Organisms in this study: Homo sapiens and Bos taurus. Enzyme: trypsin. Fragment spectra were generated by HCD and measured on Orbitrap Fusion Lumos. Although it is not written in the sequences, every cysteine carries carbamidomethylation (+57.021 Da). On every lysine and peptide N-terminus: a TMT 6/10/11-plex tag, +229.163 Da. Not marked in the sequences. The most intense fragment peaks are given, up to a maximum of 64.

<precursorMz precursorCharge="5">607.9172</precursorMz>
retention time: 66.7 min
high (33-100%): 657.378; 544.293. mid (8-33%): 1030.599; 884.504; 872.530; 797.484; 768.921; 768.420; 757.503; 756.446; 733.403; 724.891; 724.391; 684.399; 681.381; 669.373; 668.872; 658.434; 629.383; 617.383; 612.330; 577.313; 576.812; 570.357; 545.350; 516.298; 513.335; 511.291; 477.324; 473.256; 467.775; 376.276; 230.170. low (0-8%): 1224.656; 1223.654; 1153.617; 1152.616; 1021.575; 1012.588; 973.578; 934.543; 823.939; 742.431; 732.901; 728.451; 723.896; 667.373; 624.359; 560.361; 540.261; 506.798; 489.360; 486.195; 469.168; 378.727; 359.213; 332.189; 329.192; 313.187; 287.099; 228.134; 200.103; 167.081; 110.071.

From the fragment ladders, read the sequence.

Neutral mass 3034.550 Da (precursor m/z 607.9172, 5+).

y ions, from the C-terminus, starting at water plus a proton (19.018):
y1 376.276: +357.258 = K(+229.16)
y2 513.335: +137.059 = H
y3 570.357: +57.022 = G
y4 684.399: +114.042 = N
y5 797.484: +113.085 = L/I
y6 934.543: +137.059 = H
y7 1021.575: +87.032 = S
y8 1152.616: +131.041 = M
y9 1223.654: +71.038 = A
Delta mass, final y ion to intact peptide (MH+): 1811.90 = an unassigned stretch

Beginning at a proton (1.007), read the b ions from the N-terminus:
b1 359.213: +358.206 = E with the terminal +229.16
b2 473.256: +114.043 = N
b3 544.293: +71.037 = A
b4 657.378: +113.085 = L/I
b5 756.446: +99.068 = V
b6 884.504: +128.058 = Q

From b 884.504, y 1223.654 and the neutral mass: 928.41 = an unassigned stretch

These steps get as far as ENALVQ[928.41]AMSHLNGHK, leaving the gaps open. L = Leu or Ile.

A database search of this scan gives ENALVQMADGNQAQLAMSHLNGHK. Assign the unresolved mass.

Gap 928.41 -> MADGNQAQL (928.407)
The peptide's calculated mass is 3034.548 Da.

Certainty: almost certain, 99%
Assigned peaks: 376.276 -> y1, 513.335 -> y2, 570.357 -> y3, 684.399 -> y4, 797.484 -> y5, 934.543 -> y6, 467.775 -> y6++, 1021.575 -> y7, 511.291 -> y7++, 1152.616 -> y8, 576.812 -> y8++, 1223.654 -> y9, 612.330 -> y9++, 668.872 -> y10++, 732.901 -> y11++, 768.420 -> y12++, 359.213 -> b1, 473.256 -> b2, 544.293 -> b3, 657.378 -> b4, 756.446 -> b5, 884.504 -> b6, 667.373 -> y4-NH3, 723.896 -> y11-H2O++, 724.391 -> y11-NH3++, 823.939 -> y13-NH3++, 516.298 -> a3, 629.383 -> a4, 728.451 -> a5, 200.103 -> int(QA), 228.134 -> int(VQ), 287.099 -> int(DGN), 313.187 -> int(AQL), 110.071 -> Imm-H, 230.170 -> cleaved tag, 577.313 -> y8++ isotope, 669.373 -> y10++ isotope, 724.891 -> y11-NH3++ isotope, 733.403 -> y11++ isotope, 768.921 -> y12++ isotope, 1153.617 -> y8 isotope, 1224.656 -> y9 isotope